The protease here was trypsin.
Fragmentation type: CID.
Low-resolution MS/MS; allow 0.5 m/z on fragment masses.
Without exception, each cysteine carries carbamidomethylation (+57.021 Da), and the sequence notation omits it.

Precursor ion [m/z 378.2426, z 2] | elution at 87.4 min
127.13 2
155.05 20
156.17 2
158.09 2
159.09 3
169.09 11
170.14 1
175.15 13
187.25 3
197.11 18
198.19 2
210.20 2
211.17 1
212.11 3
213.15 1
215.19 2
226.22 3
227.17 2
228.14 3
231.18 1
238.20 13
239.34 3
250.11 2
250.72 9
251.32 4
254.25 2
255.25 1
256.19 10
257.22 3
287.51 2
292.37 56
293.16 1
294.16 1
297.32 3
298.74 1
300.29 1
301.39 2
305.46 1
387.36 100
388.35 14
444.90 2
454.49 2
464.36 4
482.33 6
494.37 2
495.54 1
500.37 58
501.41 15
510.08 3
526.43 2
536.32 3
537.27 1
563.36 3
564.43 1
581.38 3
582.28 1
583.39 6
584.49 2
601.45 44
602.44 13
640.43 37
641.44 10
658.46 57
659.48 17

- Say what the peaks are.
  y1 +R at 175.15, y3 +IV at 387.36, y4 +I at 500.37, y4(2+) at 250.72, y5 +T at 601.45, y6 +G at 658.46, b2 +PG at 155.05, b3 +T at 256.19, b5 +II at 482.33, b6 +V at 581.38, y5-H2O at 583.39, y5-H2O(2+) at 292.37, b3-H2O at 238.20, b5-H2O at 464.36, b6-H2O at 563.36, a2 at 127.13, a3 at 228.14, y3 isotope at 388.35, y4 isotope at 501.41, b6-H2O isotope at 564.43, b6 isotope at 582.28, y5-H2O isotope at 584.49, y5 isotope at 602.44, y6 isotope at 659.48

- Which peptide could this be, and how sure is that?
  1. PGTIIVR - 99%

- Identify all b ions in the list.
  b2, b3, b5 and b6.

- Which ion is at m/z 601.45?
  m/z 601.45 is due to y5, that is, the last 5 residues (TIIVR), charge 1+.